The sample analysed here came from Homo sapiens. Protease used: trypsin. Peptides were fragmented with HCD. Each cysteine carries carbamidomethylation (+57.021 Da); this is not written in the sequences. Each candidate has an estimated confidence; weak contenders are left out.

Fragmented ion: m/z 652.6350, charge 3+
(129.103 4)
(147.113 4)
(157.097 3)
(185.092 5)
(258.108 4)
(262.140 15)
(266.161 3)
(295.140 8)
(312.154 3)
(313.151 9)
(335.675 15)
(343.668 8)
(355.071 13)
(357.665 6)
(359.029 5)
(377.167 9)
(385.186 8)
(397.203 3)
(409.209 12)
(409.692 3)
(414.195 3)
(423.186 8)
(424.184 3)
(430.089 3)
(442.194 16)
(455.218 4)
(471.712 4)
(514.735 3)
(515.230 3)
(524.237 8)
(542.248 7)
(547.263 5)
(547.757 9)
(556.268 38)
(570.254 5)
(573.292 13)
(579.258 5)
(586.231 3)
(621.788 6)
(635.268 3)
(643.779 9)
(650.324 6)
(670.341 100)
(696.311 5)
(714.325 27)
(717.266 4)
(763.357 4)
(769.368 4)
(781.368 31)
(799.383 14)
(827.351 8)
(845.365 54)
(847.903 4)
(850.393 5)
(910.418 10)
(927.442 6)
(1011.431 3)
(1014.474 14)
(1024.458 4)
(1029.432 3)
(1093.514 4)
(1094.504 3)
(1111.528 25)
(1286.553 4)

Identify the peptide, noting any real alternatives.
KHM[Oxidation]DSVMPSQEPPVDDK
How sure: 99%
Not ruled out: nothing close

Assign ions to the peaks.
147.113 = y1 | 262.140 = y2 | 377.167 = y3 | 573.292 = y5 | 670.341 = y6 | 335.675 = y6 2+ | 799.383 = y7 | 927.442 = y8 | 1014.474 = y9 | 1111.528 = y10 | 556.268 = y10 2+ | 621.788 = y11 2+ | 266.161 = b2 | 714.325 = b6 | 357.665 = b6 2+ | 845.365 = b7 | 423.186 = b7 2+ | 471.712 = b8 2+ | 515.230 = b9 2+ | 579.258 = b10 2+ | 1286.553 = b11 | 643.779 = b11 2+ | 129.103 = y1-H2O | 781.368 = y7-H2O | 910.418 = y8-NH3 | 455.218 = y8-H2O 2+ | 1093.514 = y10-H2O | 1094.504 = y10-NH3 | 547.263 = y10-H2O 2+ | 547.757 = y10-NH3 2+ | 650.324 = b6-CH4SO | 696.311 = b6-H2O | 827.351 = b7-H2O | 1011.431 = b9-H2O | 570.254 = b10-H2O 2+ | 635.268 = b11-NH3 2+ | 157.097 = internal PS-CO | 185.092 = internal PS | 258.108 = internal QE | 295.140 = internal PSQ-H2O | 312.154 = internal PVD | 313.151 = internal PSQ | 409.209 = internal PPVD | 442.194 = internal PSQE | 524.237 = internal PPVDD

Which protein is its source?
Protein kinase C zeta type (PRKCZ, Q05513), residues 182 to 198.

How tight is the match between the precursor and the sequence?
The error is +3.4 ppm relative to the theoretical m/z of 652.6328.